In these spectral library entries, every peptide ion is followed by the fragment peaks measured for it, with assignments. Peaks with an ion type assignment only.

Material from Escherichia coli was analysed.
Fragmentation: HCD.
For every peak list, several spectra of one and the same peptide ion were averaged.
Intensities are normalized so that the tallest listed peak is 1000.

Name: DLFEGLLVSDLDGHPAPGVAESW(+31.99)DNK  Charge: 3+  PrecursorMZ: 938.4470
102.055(58) = imm(E)
110.071(287) = imm(H)
120.081(951) = imm(F)
129.102(391) = y1-H2O
130.087(147) = y1-NH3
147.113(267) = y1
201.124(1000) = a2
226.119(99) = internal APG
228.135(60) = internal GVA
229.118(538) = b2
244.131(75) = y2-NH3
254.150(97) = internal PGV
261.157(275) = y2
284.197(125) = internal GLL
286.141(74) = internal LDG
334.140(301) = internal FEG
376.186(221) = b3
390.206(96) = internal LFE
454.231(73) = internal PGVAE
562.251(118) = b5
594.254(63) = y4
675.338(69) = b6
681.283(147) = y5
810.332(71) = y6
881.366(124) = y7
1134.507(401) = y10
1205.556(74) = y11
1302.598(325) = y12
ID confidence: 0.99